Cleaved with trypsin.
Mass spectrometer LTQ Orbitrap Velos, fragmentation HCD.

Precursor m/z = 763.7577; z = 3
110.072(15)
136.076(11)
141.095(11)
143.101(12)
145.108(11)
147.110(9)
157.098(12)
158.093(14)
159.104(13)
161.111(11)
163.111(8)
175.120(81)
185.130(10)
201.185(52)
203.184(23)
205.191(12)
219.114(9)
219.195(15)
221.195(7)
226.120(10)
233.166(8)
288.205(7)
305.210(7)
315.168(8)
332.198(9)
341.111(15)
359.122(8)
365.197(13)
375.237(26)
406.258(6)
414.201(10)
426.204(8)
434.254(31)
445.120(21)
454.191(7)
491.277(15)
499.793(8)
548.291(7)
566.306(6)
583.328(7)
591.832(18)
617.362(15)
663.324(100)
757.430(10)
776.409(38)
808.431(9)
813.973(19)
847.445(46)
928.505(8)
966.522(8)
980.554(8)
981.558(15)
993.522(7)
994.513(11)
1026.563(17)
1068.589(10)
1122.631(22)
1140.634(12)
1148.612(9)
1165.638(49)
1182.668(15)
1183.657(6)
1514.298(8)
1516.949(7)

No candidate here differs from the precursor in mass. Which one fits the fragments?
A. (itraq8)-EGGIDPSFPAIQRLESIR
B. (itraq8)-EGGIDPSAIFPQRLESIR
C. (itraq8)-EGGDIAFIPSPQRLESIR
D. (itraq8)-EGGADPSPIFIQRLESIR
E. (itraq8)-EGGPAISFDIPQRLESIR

Final answer: C, (itraq8)-EGGDIAFIPSPQRLESIR.

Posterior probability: 99%
Annotated peaks: y(1) = 175.120; y(2) = 288.205; y(3) = 375.237; y(5) = 617.362; y(8) 2+ = 499.793; y(10) = 1182.668; y(10) 2+ = 591.832; y(13) 2+ = 757.430; y(14) 2+ = 813.973; y(17) 2+ = 928.505; b(1) = 434.254; b(2) = 491.277; b(3) = 548.291; b(4) = 663.324; b(5) = 776.409; b(6) = 847.445; b(7) = 994.513; y(1)-NH3 = 158.093; y(8)-H2O = 980.554; y(8)-NH3 = 981.558; y(9)-NH3 = 1068.589; y(10)-NH3 = 1165.638; y(10)-NH3 2+ = 583.328; a(1) = 406.258; a(7) = 966.522; internal IA = 185.130; internal AF = 219.114; internal PQ = 226.120; internal IAF = 332.198; internal PSPQR = 566.306; cleaved tag = 305.210; y(10) isotope = 1183.657